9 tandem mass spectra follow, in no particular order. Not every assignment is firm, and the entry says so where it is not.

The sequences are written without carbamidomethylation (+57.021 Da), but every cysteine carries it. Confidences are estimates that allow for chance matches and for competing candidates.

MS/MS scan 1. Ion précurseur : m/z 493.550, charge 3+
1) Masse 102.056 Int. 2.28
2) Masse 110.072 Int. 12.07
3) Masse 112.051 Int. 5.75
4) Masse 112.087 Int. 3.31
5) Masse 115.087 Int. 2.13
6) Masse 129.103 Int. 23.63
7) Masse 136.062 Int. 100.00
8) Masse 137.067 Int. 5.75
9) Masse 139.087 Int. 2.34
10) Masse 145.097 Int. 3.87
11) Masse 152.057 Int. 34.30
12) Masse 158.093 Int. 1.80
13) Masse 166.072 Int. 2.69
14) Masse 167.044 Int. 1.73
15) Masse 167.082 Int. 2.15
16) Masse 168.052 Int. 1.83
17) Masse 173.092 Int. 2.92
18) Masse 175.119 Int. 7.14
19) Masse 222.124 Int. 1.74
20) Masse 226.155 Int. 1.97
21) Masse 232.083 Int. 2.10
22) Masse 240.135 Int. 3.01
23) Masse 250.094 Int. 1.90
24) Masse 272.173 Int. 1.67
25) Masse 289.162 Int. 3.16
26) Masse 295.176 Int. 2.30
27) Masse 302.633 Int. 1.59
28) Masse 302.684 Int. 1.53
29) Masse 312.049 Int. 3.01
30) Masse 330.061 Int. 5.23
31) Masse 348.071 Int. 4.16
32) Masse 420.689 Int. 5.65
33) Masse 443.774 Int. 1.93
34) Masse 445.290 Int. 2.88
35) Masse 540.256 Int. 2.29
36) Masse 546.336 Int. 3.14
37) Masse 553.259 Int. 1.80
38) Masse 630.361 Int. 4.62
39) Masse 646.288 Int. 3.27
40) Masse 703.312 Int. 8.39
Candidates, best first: {"EKTS(+79.97)IHGGGGGEGGR": 0.50, "EKT(+79.97)SIHGGGGGEGGR": 0.35}
Same sequence; the site is what is uncertain.
Interpreted peaks for the first candidate: 175.119 = y1, 289.162 = y3, 646.288 = y8, 703.312 = y9, 420.689 = y10^2, 158.093 = y1-NH3, 240.135 = b2-H2O, 102.056 = a1, 110.072 = H immonium, 112.087 = R-NH3 immonium

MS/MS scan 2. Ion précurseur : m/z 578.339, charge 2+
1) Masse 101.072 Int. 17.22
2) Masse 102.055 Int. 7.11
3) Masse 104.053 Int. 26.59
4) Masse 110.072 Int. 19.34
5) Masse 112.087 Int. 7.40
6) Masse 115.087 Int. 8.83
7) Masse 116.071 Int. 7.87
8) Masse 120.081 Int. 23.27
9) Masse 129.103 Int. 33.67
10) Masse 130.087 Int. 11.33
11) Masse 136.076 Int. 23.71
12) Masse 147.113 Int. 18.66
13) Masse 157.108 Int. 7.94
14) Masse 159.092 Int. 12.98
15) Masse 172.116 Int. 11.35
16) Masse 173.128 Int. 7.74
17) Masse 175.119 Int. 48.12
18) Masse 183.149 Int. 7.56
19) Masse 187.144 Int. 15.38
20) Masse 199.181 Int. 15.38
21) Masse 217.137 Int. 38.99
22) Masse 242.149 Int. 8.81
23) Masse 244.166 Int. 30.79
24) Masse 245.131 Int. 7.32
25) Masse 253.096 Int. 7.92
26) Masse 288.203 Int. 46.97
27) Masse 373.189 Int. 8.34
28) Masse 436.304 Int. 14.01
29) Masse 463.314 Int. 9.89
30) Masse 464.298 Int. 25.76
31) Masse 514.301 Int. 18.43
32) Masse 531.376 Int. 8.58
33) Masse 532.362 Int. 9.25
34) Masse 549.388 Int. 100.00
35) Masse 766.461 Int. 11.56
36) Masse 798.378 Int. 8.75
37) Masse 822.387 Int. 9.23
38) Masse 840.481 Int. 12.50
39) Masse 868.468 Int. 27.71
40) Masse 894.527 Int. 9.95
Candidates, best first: {"MLQLRPELR": 0.99}
Interpreted peaks: 175.119 = y1, 288.203 = y2, 514.301 = y4, 245.131 = b2, 373.189 = b3, 868.468 = b7, 157.108 = y1-H2O, 766.461 = y6-NH3, 217.137 = a2, 101.072 = Q immonium, 102.055 = E immonium, 104.053 = M immonium, 112.087 = R-NH3 immonium

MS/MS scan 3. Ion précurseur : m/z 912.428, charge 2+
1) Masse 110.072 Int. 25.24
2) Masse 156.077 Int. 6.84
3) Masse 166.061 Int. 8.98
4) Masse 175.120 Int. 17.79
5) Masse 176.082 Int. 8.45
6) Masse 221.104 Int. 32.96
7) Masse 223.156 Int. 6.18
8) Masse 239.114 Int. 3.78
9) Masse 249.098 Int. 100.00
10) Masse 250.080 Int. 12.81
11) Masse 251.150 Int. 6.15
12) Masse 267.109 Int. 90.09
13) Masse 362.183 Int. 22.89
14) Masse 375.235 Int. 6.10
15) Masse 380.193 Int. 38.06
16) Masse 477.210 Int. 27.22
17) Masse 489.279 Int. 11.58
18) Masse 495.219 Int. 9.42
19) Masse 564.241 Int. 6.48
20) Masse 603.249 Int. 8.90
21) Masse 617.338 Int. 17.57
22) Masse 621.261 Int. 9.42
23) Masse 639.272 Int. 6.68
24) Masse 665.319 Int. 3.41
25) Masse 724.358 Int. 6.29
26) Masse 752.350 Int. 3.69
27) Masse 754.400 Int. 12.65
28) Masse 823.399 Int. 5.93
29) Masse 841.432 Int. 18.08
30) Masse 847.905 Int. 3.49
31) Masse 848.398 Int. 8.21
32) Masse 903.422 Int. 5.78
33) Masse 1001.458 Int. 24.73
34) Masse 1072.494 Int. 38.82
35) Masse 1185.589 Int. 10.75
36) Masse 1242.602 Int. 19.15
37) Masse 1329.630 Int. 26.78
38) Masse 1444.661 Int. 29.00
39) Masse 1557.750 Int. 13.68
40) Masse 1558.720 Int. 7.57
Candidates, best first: {"EHLDSGLACSHQNSLR": 0.99}
Interpreted peaks: 175.120 = y1, 375.235 = y3, 489.279 = y4, 617.338 = y5, 754.400 = y6, 841.432 = y7, 1001.458 = y8, 1072.494 = y9, 1185.589 = y10, 1242.602 = y11, 1329.630 = y12, 665.319 = y12^2, 1444.661 = y13, 1557.750 = y14, 847.905 = y15^2, 267.109 = b2, 380.193 = b3, 495.219 = b4, 639.272 = b6, 752.350 = b7, 823.399 = b8, 249.098 = b2-H2O, 362.183 = b3-H2O, 477.210 = b4-H2O, 564.241 = b5-H2O, 621.261 = b6-H2O, 239.114 = a2, 724.358 = a7, 903.422 = prec-H2O^2, 223.156 = internal HL-CO, 251.150 = internal HL, 110.072 = H immonium

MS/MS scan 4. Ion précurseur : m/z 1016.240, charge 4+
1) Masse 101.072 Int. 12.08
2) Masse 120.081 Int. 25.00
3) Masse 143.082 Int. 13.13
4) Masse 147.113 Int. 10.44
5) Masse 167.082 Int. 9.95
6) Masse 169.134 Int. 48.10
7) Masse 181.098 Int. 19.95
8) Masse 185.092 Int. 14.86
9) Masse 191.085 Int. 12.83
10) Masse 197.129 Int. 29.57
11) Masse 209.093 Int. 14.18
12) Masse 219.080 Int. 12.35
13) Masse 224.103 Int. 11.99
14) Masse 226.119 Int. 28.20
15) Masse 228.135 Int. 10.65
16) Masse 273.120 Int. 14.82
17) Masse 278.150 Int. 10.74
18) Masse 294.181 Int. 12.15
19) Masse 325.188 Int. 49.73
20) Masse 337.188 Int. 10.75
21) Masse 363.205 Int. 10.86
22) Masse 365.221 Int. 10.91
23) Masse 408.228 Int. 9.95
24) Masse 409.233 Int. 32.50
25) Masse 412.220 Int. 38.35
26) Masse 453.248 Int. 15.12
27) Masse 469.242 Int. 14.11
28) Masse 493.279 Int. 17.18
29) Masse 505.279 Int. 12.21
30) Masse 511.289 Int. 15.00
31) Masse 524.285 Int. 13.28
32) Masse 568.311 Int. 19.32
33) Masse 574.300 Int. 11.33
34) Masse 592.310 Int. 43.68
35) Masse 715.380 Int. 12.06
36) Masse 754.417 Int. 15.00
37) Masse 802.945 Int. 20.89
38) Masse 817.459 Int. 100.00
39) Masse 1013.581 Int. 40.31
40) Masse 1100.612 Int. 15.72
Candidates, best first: {"SMSGQSFDDVFGPSLNVPVQS(+79.97)PTPPPAAASPVPQVQAFK": 0.30, "SMSGQS(+79.97)FDDVFGPSLNVPVQSPTPPPAAASPVPQVQAFK": 0.20, "SMS(+79.97)GQSFDDVFGPSLNVPVQSPTPPPAAASPVPQVQAFK": 0.15, "SMSGQSFDDVFGPS(+79.97)LNVPVQSPTPPPAAASPVPQVQAFK": 0.10}
Same sequence; the site is what is uncertain.
Interpreted peaks for the first candidate: 147.113 = y1, 294.181 = y2, 365.221 = y3, 493.279 = y4, 817.459 = y7, 409.233 = y7^2, 1013.581 = y9, 1100.612 = y10, 754.417 = y15^2, 802.945 = y16^2, 219.080 = b2, 191.085 = a2, 273.120 = internal SGQ, 325.188 = internal PVQ, 337.188 = internal PPAA, 363.205 = internal PPPA, 408.228 = internal PPAAA, 412.220 = internal PSLN, 453.248 = internal PQVQ, 505.279 = internal PPPAAA, 511.289 = internal PSLNV, 524.285 = internal PQVQA, 101.072 = Q immonium, 120.081 = F immonium

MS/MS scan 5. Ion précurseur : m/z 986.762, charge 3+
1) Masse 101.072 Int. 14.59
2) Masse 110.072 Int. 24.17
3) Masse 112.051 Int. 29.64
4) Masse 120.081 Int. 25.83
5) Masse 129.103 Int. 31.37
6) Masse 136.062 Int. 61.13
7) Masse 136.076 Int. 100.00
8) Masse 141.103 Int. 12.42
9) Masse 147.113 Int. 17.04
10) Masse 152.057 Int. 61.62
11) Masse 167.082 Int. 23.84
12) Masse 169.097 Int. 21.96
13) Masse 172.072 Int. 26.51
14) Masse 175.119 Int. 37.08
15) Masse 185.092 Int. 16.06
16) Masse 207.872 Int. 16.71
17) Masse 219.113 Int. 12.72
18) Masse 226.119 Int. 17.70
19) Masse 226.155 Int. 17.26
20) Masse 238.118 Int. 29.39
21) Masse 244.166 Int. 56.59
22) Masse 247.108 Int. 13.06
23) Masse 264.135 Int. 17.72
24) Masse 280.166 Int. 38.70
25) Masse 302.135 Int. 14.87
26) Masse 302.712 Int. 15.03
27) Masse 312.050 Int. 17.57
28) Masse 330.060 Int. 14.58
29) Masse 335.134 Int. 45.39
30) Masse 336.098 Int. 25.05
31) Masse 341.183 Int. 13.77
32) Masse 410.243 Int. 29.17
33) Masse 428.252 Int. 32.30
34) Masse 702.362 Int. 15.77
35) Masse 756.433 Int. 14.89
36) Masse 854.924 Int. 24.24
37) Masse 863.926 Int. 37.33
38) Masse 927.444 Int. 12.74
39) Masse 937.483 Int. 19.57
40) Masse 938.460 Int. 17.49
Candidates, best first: {"NGYPAS(+79.97)PIQGS(+79.97)PPSYSSQSHSAGLPSPK": 0.50, "NGYPAS(+79.97)PIQGSPPSYSSQS(+79.97)HSAGLPSPK": 0.05}
Same sequence; the site is what is uncertain.
Interpreted peaks for the first candidate: 147.113 = y1, 244.166 = y2, 428.252 = y4, 756.433 = y8, 863.926 = y17^2, 172.072 = b2, 335.134 = b3, 129.103 = y1-H2O, 226.155 = y2-H2O, 410.243 = y4-H2O, 854.924 = y17-H2O^2, 336.098 = internal PAS(+79.97), 101.072 = Q immonium, 110.072 = H immonium, 136.076 = Y immonium

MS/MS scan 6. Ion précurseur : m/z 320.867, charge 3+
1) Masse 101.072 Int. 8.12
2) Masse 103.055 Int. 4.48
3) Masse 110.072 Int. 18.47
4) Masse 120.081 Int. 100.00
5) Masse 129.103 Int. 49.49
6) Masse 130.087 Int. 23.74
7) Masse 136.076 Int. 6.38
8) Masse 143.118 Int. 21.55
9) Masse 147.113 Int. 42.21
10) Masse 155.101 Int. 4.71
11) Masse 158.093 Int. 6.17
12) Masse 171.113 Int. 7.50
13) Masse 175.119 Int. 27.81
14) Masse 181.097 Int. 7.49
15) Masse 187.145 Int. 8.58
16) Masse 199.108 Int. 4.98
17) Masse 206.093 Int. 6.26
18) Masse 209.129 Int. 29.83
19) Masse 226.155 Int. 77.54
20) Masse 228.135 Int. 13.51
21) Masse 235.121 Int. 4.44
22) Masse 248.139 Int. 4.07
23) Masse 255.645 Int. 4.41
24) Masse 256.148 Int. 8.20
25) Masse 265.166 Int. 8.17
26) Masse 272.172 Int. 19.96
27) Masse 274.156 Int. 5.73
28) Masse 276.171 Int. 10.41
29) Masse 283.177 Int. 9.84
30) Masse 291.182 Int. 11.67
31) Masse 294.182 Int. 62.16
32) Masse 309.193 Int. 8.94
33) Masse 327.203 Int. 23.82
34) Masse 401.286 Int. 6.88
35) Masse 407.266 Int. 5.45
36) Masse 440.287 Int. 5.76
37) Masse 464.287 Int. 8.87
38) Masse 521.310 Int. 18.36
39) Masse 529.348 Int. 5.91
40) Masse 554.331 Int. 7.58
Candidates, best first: {"KPTLGGIFK": 0.99}
Interpreted peaks: 147.113 = y1, 294.182 = y2, 407.266 = y3, 464.287 = y4, 521.310 = y5, 226.155 = b2, 327.203 = b3, 440.287 = b4, 554.331 = b6, 129.103 = y1-H2O, 130.087 = y1-NH3, 276.171 = y2-H2O, 209.129 = b2-NH3, 309.193 = b3-H2O, 155.101 = b3-H2O^2, 143.118 = internal LG-CO, 171.113 = internal LG, 181.097 = internal PT-H2O, 199.108 = internal PT, 228.135 = internal LGG, 120.081 = F immonium

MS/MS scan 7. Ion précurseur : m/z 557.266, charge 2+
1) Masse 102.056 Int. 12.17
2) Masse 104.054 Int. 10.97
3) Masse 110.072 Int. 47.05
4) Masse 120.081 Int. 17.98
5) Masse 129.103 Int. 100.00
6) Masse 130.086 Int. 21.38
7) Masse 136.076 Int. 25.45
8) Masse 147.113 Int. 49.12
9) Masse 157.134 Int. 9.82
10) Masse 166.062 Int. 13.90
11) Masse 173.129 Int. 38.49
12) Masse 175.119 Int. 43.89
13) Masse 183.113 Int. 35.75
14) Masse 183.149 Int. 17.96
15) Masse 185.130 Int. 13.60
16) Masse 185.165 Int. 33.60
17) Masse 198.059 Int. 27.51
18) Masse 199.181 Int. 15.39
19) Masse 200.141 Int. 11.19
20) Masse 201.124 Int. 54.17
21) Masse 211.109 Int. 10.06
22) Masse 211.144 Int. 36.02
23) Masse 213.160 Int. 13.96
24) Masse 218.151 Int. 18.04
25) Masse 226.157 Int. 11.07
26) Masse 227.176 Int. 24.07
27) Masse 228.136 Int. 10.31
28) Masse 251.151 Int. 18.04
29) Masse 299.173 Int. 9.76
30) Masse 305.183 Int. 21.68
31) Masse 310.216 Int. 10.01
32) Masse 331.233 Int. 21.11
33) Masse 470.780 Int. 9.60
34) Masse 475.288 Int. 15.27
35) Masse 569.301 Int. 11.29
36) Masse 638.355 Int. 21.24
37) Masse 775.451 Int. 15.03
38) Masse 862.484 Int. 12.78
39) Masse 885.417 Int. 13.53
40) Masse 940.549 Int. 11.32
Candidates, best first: {"EVSCYGISAK": 0.99}
Interpreted peaks: 147.113 = y1, 218.151 = y2, 305.183 = y3, 475.288 = y5, 638.355 = y6, 885.417 = y8, 129.103 = y1-H2O, 130.086 = y1-NH3, 200.141 = y2-H2O, 211.109 = b2-H2O, 102.056 = a1, 201.124 = a2, 136.076 = Y immonium

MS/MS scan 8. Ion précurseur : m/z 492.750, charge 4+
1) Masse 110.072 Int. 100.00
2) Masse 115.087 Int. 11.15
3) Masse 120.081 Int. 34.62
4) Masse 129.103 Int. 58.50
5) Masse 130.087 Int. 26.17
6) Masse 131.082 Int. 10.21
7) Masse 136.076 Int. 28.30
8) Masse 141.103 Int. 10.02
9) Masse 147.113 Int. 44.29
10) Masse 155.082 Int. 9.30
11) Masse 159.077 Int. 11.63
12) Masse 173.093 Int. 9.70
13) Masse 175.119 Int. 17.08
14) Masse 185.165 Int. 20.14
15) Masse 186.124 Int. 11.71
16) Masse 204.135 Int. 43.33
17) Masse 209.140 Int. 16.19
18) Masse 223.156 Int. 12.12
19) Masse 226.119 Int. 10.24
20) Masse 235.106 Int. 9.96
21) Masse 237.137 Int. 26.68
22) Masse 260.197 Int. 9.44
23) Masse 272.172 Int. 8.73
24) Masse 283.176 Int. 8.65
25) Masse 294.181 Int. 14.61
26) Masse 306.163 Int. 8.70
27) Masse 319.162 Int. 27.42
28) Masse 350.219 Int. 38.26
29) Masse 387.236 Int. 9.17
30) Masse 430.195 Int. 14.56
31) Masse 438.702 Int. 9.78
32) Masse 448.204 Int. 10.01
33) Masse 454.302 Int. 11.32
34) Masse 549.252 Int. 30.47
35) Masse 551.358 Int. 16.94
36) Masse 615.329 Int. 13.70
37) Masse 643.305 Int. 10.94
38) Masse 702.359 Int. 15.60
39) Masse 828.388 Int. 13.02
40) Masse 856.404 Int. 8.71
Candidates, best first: {"IVHVAAGTDHSFAITEDGK": 0.90}
Interpreted peaks: 147.113 = y1, 204.135 = y2, 319.162 = y3, 448.204 = y4, 549.252 = y5, 350.219 = b3, 129.103 = y1-H2O, 130.087 = y1-NH3, 186.124 = y2-H2O, 430.195 = y4-H2O, 185.165 = a2, 131.082 = internal GT-CO, 159.077 = internal GT, 209.140 = internal VH-CO, 235.106 = internal SF, 237.137 = internal VH, 110.072 = H immonium, 120.081 = F immonium

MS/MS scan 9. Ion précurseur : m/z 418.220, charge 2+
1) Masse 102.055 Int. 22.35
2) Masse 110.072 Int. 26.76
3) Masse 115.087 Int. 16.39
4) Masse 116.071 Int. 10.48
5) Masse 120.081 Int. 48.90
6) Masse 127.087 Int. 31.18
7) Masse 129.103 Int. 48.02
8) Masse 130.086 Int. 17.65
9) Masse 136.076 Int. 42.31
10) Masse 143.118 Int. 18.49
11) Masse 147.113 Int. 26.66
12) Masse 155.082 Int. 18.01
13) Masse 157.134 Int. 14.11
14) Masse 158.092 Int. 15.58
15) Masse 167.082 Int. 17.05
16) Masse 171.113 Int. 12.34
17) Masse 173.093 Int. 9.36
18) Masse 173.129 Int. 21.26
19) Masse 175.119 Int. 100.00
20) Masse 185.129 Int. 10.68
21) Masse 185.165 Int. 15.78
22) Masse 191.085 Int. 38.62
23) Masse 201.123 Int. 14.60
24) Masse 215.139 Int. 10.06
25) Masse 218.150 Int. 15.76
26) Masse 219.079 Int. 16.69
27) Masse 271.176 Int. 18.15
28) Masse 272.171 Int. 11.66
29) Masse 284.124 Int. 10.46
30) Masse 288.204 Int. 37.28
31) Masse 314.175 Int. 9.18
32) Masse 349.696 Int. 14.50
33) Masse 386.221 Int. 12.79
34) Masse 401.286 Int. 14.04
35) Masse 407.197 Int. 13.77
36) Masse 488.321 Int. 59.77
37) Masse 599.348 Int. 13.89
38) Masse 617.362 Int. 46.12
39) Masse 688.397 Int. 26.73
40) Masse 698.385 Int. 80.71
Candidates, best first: {"M(+15.99)AESLLR": 0.99}
Interpreted peaks: 175.119 = y1, 288.204 = y2, 401.286 = y3, 488.321 = y4, 617.362 = y5, 688.397 = y6, 219.079 = b2, 158.092 = y1-NH3, 271.176 = y2-NH3, 599.348 = y5-H2O, 155.082 = b2-CH4SO, 284.124 = b3-CH4SO, 191.085 = a2, 386.221 = prec-CH4SO^2, 102.055 = E immonium

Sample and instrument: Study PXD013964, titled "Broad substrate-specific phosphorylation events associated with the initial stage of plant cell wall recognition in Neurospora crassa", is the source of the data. The material is from Neurospora crassa. The peptides come from proteins digested with trypsin. The instrument in this experiment was Q Exactive.